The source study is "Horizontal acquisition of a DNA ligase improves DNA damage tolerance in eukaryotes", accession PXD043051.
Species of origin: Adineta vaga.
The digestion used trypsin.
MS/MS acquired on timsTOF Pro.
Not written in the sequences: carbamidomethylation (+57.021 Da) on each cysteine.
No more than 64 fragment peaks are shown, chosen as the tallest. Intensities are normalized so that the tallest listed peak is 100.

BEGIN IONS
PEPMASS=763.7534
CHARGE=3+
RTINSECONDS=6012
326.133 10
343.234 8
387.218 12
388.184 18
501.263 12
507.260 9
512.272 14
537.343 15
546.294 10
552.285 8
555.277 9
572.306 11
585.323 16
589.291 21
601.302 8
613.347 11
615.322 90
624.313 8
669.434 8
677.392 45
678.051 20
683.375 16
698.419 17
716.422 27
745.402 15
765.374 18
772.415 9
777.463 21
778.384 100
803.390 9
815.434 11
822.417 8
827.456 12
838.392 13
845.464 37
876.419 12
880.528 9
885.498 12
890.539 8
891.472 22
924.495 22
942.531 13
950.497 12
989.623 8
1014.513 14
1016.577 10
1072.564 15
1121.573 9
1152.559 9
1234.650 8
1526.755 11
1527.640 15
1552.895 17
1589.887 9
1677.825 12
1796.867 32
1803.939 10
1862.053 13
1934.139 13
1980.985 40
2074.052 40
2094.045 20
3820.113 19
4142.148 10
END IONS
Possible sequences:
1. STGAALSIAIGLLETLYPNTGAR (prob. 0.90)
Mods: none | Calculated mass: 2288.2376 Da | Mass error: +0.3 ppm | Intensity explained: 28% | Observed mass: 2288.238 Da | Order taken from the database: S1-A5, S7-A9, E14-T15, P18-R23
Fragment ions:
- 615.322: y6
- 778.384: y7
- 891.472: y8
- 1121.573: y10
- 1234.650: y11
- 388.184: b5
- 501.263: b6
- 772.415: b9
- 885.498: b10
- 942.531: b11
- 552.285: y10-H2O^2
- 683.375: b8-H2O